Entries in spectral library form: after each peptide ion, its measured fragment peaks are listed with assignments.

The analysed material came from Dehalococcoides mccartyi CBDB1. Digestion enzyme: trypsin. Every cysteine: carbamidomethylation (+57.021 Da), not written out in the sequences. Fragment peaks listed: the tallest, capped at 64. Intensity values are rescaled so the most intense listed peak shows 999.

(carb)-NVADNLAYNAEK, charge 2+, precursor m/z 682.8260
[147.0918,46]
[147.1127,53] (y1)
[158.0561,466] (b1)
[171.1130,25] (VA internal)
[186.1239,130]
[195.0762,25]
[210.0252,66]
[212.1034,107]
[214.1186,65]
[229.1300,138] (a2)
[239.0954,62]
[249.0902,38]
[257.1247,557] (b2)
[258.1454,31] (y2-H2O)
[276.1550,74] (y2)
[283.1397,85]
[286.1398,39] (VAD internal)
[299.0618,35]
[301.1140,45] (ADN internal)
[311.1353,126] (b3-NH3)
[324.6046,23]
[328.1619,176] (b3)
[343.1606,26] (DNL internal)
[347.1923,129] (y3)
[359.0996,25]
[400.1826,71] (VADN internal)
[414.1996,47] (ADNL internal)
[426.1615,29] (b4-NH3)
[443.1913,88] (b4)
[461.2363,253] (y4)
[478.1902,26] (YNAE internal)
[512.2109,23]
[557.2327,76] (b5)
[624.2994,293] (y5)
[627.3113,47]
[653.2903,83] (b6-NH3)
[670.3161,247] (b6)
[674.3139,31] (precursor-NH3^2+)
[695.3370,604] (y6)
[705.3165,24]
[706.3940,25]
[741.3548,25] (b7)
[777.4315,44]
[808.4213,183] (y7)
[833.3787,26]
[876.4966,75]
[905.4390,40] (y8-NH3)
[922.4653,309] (y8)
[974.4462,24]
[989.5834,33]
[1019.4807,43] (y9-H2O)
[1020.4645,156] (y9-NH3)
[1035.0857,24]
[1037.4915,771] (y9)
[1073.4816,22]
[1081.9309,25]
[1090.5145,37] (y10-H2O)
[1091.5048,110] (y10-NH3)
[1108.5271,999] (y10)
[1117.6392,48]
[1118.5098,24]
[1119.4995,35]
[1121.8362,23]
[1207.5939,168] (y11)
Assignment confidence: very likely

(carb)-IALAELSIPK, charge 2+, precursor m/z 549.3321
[121.1994,32]
[123.0804,82]
[129.1025,446] (a1)
[133.0857,106]
[134.8921,40]
[136.4439,35]
[143.4852,81]
[152.4641,40]
[157.0972,403] (b1)
[157.1336,117] (AL-CO internal)
[169.0856,91]
[173.4572,166]
[177.0907,39]
[179.1064,89]
[184.2070,105]
[185.1285,147] (AL internal)
[202.2167,464]
[210.0253,528]
[214.2170,81]
[228.1344,770] (b2)
[242.3562,80]
[244.1659,651] (y2)
[289.1336,110]
[297.6848,84]
[299.3555,80]
[313.2231,77] (a3)
[314.1713,103] (LAE internal)
[341.2176,331] (b3)
[357.2498,95] (y3)
[383.1920,100]
[412.2555,207] (b4)
[439.2535,82]
[444.2803,100] (y4)
[472.2933,85]
[496.2736,86]
[508.9719,75]
[541.2966,140] (b5)
[547.5645,126]
[567.3145,118]
[573.6502,87]
[585.3267,82]
[639.2262,80]
[666.3210,77]
[680.4022,102]
[686.4088,525] (y6)
[720.1014,78]
[725.3918,83]
[750.1780,94]
[757.4470,999] (y7)
[765.7487,94]
[796.3658,88]
[870.5264,440] (y8)
[936.3893,85]
[941.5671,686] (y9)
[985.4220,80]
[1048.9244,82]
Assignment confidence: very likely

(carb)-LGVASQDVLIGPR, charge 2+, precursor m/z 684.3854
[157.0976,49] (b1)
[171.1129,47] (VA internal)
[172.0233,42]
[182.8970,34]
[210.0253,84]
[214.1188,321] (b2)
[216.3425,36]
[228.1344,57] (GVA internal)
[239.0948,51]
[247.7505,34]
[262.4599,34]
[272.1722,43] (y2)
[285.1920,182] (a3)
[299.0614,61]
[309.1285,34]
[313.1874,384] (b3)
[325.8077,35]
[329.1934,502] (y3)
[350.1381,40]
[355.0700,117]
[359.0284,230]
[361.3211,36]
[382.1914,38]
[384.2239,135] (b4)
[400.6318,36]
[429.0890,332]
[442.2779,198] (y4)
[452.0008,35]
[471.2554,51] (b5)
[528.9251,37]
[543.2781,35]
[555.3627,213] (y5)
[558.2524,56]
[575.7413,40]
[582.3296,47]
[592.9305,35]
[597.3317,41] (y12-H2O^2+)
[644.3739,44]
[653.8785,40]
[654.4319,117] (y6)
[657.3195,60]
[666.3589,49]
[666.8959,36]
[671.3393,34]
[674.8916,82]
[675.3871,150] (precursor-H2O^2+)
[757.4198,75]
[769.4603,157] (y7)
[770.3998,37]
[786.7363,38]
[813.4109,55] (b8)
[821.5111,35]
[856.4908,36]
[897.5159,259] (y8)
[984.5489,567] (y9)
[988.5405,37]
[1016.5459,35]
[1030.5514,133]
[1037.5712,63] (y10-H2O)
[1055.5862,999] (y10)
[1153.0771,34]
[1154.6697,46]
[1211.6792,117] (y12)
[1314.6586,35]
Assignment confidence: very likely